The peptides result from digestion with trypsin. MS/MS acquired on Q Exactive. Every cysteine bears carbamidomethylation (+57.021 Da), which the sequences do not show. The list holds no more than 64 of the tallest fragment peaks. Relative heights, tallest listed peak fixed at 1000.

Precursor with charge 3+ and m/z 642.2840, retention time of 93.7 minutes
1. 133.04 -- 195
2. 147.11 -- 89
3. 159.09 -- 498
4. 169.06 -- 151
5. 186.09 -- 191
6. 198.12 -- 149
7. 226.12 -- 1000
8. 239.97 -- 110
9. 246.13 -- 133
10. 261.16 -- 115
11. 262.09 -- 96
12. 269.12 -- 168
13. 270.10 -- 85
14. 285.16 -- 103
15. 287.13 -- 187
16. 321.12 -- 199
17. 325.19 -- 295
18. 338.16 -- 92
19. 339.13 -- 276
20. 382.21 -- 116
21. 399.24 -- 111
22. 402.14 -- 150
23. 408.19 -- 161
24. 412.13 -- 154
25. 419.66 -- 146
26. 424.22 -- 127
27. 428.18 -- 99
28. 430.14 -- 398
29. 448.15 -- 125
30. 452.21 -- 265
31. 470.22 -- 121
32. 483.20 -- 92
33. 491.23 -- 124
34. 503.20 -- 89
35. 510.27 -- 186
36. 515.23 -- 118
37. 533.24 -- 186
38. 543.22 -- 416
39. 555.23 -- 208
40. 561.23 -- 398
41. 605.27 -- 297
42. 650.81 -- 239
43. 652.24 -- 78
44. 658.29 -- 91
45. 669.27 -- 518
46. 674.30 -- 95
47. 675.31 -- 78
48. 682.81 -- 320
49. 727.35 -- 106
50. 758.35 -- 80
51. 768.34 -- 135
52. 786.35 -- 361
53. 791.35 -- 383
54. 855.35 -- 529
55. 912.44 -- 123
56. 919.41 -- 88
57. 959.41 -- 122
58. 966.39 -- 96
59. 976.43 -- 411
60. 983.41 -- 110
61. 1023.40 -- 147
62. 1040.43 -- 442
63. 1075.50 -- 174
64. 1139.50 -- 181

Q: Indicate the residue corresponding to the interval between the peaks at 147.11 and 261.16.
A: The interval measures 114.05 and matches asparagine (N), residue mass 114.04.

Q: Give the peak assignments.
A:
* 147.11 = y1 +K
* 261.16 = y2 +N
* 408.19 = y3 +M(+15.99)
* 555.23 = y4 +M(+15.99)
* 669.27 = y5 +N
* 855.35 = y6 +W
* 428.18 = y6 2+
* 983.41 = y7 +Q
* 1040.43 = y8 +G
* 1139.50 = y9 +V
* 682.81 = y11 2+ +PQ
* 448.15 = b4
* 561.23 = b5 +L
* 658.29 = b6 +P
* 786.35 = b7 +Q
* 491.23 = y4-CH4SO
* 605.27 = y5-CH4SO
* 652.24 = y5-NH3
* 791.35 = y6-CH4SO
* 419.66 = y6-NH3 2+
* 919.41 = y7-CH4SO
* 966.39 = y7-NH3
* 976.43 = y8-CH4SO
* 1023.40 = y8-NH3
* 1075.50 = y9-CH4SO
* 650.81 = y11-CH4SO 2+
* 674.30 = y11-NH3 2+
* 169.06 = b2-H2O
* 430.14 = b4-H2O
* 543.22 = b5-H2O
* 768.34 = b7-H2O
* 533.24 = a5
* 758.35 = a7
* 186.09 = int(GQ)
* 198.12 = int(PQ-CO)
* 226.12 = int(PQ)
* 262.09 = int(TC)
* 285.16 = int(QVG)
* 325.19 = int(PQV)
* 382.21 = int(PQVG)
* 510.27 = int(PQVGQ)
* 133.04 = imm(C(cam))
* 159.09 = imm(W)

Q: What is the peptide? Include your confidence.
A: EGTCLPQVGQWNM(+15.99)M(+15.99)NK - 99%

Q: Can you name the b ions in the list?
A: b4, b5, b6 and b7.

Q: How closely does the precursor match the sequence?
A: The m/z calculates to 642.2832, so the error is +1.3 ppm.